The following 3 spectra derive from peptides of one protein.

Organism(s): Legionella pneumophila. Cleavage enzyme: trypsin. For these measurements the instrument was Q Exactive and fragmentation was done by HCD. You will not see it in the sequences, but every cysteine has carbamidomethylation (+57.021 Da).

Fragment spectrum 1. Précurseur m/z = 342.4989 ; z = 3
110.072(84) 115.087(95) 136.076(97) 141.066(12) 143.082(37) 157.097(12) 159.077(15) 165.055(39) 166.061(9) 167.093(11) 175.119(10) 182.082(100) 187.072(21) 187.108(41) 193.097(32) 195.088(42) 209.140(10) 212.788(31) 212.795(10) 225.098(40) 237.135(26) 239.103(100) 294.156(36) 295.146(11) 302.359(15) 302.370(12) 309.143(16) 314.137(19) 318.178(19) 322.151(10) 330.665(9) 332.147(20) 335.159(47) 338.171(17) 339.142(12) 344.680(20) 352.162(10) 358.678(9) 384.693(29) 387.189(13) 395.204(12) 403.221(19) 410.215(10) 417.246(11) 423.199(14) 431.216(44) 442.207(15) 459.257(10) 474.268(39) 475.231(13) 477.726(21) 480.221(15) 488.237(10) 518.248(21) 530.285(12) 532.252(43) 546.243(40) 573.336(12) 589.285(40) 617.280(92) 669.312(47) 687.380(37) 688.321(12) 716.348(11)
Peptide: AADVHGHVGY (confident)
Fragment annotation:
mz,ion
239.103,y2
182.082,y1
136.076,Y immonium
115.087,a2
110.072,H immonium
669.312,y6
335.159,y6^2
431.216,int VHGH
532.252,y5
195.088,int HG
143.082,b2
294.156,int VHG
384.693,y7^2
237.135,int VH
477.726,y9^2
187.072,int AD
332.147,int HGH
338.171,y3
159.077,int AD-CO
442.207,y8^2
423.199,int ADVH
475.231,y4
157.097,int VG
688.321,b7
167.093,int HG-CO
209.140,int VH-CO
352.162,int DVH

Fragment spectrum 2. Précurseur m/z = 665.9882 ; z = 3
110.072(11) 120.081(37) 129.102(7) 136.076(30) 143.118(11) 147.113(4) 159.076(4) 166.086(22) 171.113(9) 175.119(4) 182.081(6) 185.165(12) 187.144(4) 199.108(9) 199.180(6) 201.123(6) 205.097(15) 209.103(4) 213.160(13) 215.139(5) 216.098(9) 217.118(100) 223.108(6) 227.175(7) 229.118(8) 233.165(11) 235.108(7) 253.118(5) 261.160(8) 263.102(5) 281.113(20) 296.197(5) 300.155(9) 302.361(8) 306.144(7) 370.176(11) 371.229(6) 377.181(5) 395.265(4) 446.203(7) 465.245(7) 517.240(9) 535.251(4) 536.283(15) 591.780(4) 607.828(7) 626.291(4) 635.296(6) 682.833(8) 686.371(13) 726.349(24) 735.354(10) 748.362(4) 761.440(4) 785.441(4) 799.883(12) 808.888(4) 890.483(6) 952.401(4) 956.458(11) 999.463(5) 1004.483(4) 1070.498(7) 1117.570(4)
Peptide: VEVHAPDAHPESISFYPT (confident)
Fragment annotation:
mz,ion
217.118,y2
120.081,F immonium
136.076,Y immonium
726.349,b14-H2O^2
536.283,b5
799.883,b15-H2O^2
956.458,b9
110.072,H immonium
735.354,b14^2
199.108,y2-H2O
229.118,b2
682.833,b13-H2O^2
235.108,int SF
465.245,b4
635.296,b12^2
201.123,a2
748.362,b7
626.291,b12-H2O^2
209.103,int HA
591.780,b11^2
808.888,b15^2

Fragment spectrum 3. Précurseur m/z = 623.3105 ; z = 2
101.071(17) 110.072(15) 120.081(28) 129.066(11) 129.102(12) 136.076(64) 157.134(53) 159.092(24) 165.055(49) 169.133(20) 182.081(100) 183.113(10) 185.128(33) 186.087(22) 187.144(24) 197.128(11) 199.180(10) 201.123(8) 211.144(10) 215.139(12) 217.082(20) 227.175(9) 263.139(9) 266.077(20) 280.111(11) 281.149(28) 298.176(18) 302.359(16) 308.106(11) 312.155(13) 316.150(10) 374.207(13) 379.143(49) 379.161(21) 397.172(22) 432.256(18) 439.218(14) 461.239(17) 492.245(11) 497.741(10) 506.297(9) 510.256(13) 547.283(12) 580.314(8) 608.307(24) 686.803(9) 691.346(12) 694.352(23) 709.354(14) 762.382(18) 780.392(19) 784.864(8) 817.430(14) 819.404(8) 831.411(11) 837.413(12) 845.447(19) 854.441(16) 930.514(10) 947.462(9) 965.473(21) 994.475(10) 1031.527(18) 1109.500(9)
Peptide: SPLYFTAGQVY (confident)
Fragment annotation:
mz,ion
182.081,y1
136.076,Y immonium
281.149,y2
120.081,F immonium
608.307,b5
965.473,b9
780.392,b7
762.382,b7-H2O
298.176,b3
461.239,b4
101.071,Q immonium
709.354,b6
374.207,int PLY
837.413,b8
691.346,b6-H2O
947.462,b9-H2O
263.139,y2-H2O
819.404,b8-H2O
580.314,a5

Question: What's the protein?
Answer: UPF0422 protein lpg2959 (lpg2959, Q5ZRC3).

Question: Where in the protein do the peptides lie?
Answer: VEVHAPDAHPESISFYPT (92-109), SPLYFTAGQVY (261-271), AADVHGHVGY (390-399).

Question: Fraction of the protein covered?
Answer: That is 39 of 530 residues, so 7%.